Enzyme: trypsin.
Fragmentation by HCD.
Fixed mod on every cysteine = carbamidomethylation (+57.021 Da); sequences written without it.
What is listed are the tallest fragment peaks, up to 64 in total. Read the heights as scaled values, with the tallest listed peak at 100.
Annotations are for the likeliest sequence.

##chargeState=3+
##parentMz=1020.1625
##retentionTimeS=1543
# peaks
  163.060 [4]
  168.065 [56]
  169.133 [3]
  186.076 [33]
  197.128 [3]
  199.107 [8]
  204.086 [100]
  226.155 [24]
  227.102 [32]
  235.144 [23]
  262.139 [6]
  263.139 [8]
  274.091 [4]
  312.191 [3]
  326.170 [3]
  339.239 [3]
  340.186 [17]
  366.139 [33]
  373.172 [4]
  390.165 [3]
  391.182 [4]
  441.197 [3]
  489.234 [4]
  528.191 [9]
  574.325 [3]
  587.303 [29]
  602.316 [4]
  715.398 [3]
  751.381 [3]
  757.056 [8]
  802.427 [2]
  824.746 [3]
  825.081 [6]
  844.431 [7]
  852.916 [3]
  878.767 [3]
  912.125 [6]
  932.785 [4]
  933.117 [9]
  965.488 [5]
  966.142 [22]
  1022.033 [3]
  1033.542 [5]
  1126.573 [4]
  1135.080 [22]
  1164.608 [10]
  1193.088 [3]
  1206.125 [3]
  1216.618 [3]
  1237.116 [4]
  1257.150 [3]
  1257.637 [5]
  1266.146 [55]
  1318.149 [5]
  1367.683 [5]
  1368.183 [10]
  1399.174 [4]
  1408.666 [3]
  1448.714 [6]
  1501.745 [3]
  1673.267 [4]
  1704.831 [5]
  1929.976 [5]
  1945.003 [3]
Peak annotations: {"168.065": "HexNAc-2H2O oxonium", "169.133": "int. PV-CO", "186.076": "HexNAc-H2O oxonium", "197.128": "int. PV", "199.107": "int. PE-CO", "204.086": "HexNAc oxonium", "226.155": "int. PK", "227.102": "int. PE", "235.144": "a2", "262.139": "y2", "263.139": "b2", "326.170": "int. PVE", "339.239": "int. LPK", "340.186": "int. PEL", "366.139": "HexHexNAc oxonium", "373.172": "y3-H2O", "390.165": "int. YPE", "391.182": "y3", "441.197": "int. PVED", "489.234": "b4", "528.191": "Hex2HexNAc oxonium", "574.325": "a5", "587.303": "y5", "602.316": "b5", "715.398": "y6", "751.381": "y14++", "802.427": "y7", "844.431": "Y1+++", "912.125": "Y2+++", "966.142": "Y3+++", "1033.542": "y19++", "1164.608": "Y0++", "1266.146": "Y1++", "1367.683": "Y2++", "1368.183": "Y2++ isotope", "1448.714": "Y3++", "1501.745": "y14"}
Plausible peptides:
1) VYPELPKPSISSN[Glycan:HexNAc2Hex2]NSKPVEDK (90%)
Elemental formula: C131H212N28O55; Calculated monoisotopic mass: 3057.4653 Da; Share of listed intensity explained: 81%; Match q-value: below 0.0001; Neutral mass: 3057.466 Da; Residues the ladder does not order: V1-Y2, P3-E4, P6-K7, P8-N14, P17-V18, D20-K21